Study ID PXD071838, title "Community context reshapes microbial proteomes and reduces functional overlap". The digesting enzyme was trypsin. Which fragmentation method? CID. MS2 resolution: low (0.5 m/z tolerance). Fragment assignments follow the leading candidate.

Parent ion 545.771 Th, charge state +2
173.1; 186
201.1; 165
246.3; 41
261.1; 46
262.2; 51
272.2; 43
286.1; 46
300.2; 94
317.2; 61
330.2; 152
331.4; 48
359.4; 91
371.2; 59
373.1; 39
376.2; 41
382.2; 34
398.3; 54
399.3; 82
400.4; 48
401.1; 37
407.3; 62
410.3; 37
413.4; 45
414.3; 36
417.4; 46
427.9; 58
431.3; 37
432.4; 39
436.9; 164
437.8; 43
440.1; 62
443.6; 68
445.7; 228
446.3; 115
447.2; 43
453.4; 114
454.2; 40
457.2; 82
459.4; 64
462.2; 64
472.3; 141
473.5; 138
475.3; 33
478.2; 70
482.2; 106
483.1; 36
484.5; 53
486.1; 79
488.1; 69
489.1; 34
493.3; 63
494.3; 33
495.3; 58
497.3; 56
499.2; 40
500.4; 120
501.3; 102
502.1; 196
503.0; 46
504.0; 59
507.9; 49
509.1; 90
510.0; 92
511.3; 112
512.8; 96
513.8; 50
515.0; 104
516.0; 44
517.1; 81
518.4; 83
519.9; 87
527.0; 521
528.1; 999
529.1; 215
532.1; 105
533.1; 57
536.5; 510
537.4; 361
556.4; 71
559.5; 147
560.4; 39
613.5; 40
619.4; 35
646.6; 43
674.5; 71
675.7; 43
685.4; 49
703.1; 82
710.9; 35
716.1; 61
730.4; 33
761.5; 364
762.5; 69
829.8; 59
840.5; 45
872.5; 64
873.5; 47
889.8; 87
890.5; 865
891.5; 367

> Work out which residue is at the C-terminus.
R, that is, arginine.

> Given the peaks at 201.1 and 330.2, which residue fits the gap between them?
The gap is 129.1, which matches glutamate (E), residue mass 129.0.

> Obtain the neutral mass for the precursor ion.
From (m/z − 1.00728) × 2 we get 1089.527 Da.

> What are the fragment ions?
262.2 y2
472.3 y4
559.5 y5
674.5 y6
761.5 y7
890.5 y8
445.7 y8^2
201.1 b2
330.2 b3
532.1 b5
619.4 b6
872.5 y8-H2O
399.3 b4-H2O
173.1 a2
536.5 parent-H2O^2
560.4 y5 13C
762.5 y7 13C
891.5 y8 13C

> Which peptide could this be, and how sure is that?
TVESDSPLSR (high, 99%)